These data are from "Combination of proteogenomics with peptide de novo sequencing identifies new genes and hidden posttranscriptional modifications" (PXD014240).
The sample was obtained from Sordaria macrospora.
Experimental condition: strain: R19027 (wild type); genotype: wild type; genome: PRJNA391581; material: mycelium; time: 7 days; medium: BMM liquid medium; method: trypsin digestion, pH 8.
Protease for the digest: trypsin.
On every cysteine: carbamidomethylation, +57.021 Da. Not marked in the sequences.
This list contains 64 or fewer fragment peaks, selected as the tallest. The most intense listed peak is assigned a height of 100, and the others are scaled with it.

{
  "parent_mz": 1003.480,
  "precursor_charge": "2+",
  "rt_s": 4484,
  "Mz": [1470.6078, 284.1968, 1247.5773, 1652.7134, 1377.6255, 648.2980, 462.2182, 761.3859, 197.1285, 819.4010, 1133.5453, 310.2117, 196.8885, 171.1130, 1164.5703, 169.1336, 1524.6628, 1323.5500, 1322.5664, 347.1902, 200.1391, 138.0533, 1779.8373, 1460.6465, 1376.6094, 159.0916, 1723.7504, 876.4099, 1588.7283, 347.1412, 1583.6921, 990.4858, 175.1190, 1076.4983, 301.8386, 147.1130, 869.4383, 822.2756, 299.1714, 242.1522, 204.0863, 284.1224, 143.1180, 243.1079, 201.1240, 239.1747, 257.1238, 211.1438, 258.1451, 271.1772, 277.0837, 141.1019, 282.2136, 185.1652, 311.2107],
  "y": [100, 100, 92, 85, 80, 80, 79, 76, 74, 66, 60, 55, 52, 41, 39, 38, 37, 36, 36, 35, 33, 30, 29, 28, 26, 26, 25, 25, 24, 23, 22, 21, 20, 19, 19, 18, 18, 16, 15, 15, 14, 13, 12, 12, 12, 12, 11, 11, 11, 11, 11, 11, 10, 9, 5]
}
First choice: GIIAGAM[Oxidation]ENGSLDLWDAEK 99%
Chemical formula: C86H136N22O31S; Calculated monoisotopic mass: 2004.9463 Da; Cleavages seen: 10 of 18; Protein's organism: Sordaria macrospora; Order taken from the database: G1-I2, A4-E8, G10-L12, A17-E18
Peaks accounted for: y1 147.11; y3 347.19; y4 462.22; y5 648.30; y6 761.39; y7 876.41; y10 1133.55; y11 1247.58; b2 171.11; b3 284.20; y2-H2O 258.15; a2 143.12; imm W 159.09